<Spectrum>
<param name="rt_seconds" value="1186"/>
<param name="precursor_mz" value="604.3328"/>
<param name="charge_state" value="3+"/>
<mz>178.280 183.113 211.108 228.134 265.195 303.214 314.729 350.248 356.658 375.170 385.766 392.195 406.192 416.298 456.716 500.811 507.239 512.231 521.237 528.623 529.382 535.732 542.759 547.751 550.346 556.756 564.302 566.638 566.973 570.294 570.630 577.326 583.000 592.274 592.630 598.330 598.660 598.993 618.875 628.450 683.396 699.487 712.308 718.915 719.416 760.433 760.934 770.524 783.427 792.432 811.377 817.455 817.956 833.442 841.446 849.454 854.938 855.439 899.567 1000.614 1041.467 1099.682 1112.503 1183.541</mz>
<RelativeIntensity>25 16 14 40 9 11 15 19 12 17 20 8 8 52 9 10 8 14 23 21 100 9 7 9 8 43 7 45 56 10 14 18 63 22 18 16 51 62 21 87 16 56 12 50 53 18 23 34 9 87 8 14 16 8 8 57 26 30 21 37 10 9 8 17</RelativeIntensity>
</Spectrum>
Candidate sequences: {"LNM(ox)AEHVTEAAVIIRK": "very strong, 99%"}
Modified residues: oxidation on M3
Mass error: -0.3 ppm
Matched intensity: 87%
Bond coverage: 14 of 15
Protein match: Surfactin synthase subunit 2 (srfAB, Q04747)
Precursor neutral mass: 1809.977 Da
Annotated peaks:
211.108  b2-NH3
228.134  b2
265.195  y4^2
303.214  y2
314.729  y5^2
350.248  y6^2
356.658  b6^2
375.170  b3
385.766  y7^2
406.192  b7^2
416.298  y3
456.716  b8^2
500.811  y9^2
512.231  b9-H2O^2
521.237  b9^2
528.623  y14^3
529.382  y4
547.751  b10-H2O^2
550.346  y10^2
556.756  b10^2
566.638  y15^3
566.973  y15^3 M+1
583.000  precursor-CH4SO^3
592.274  b11^2
598.330  precursor-H2O^3
598.660  precursor-NH3^3
598.993  precursor-NH3^3 M+1
618.875  y11^2
628.450  y5
683.396  y12^2
699.487  y6
712.308  b6
718.915  y13^2
719.416  y13^2 M+1
760.433  y14-CH4SO^2
760.934  y14-CH4SO^2 M+1
770.524  y7
783.427  y14-H2O^2
792.432  y14^2
811.377  b7
817.455  y15-CH4SO^2
817.956  y15-CH4SO^2 M+1
849.454  y15^2
899.567  y8
1000.614  y9
1041.467  b9
1099.682  y10
1112.503  b10
1183.541  b11

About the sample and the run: The analysed material came from Bacillus subtilis subsp. subtilis str. 168. Proteolysis was carried out with trypsin. Tandem mass spectra were obtained on Orbitrap Fusion Lumos.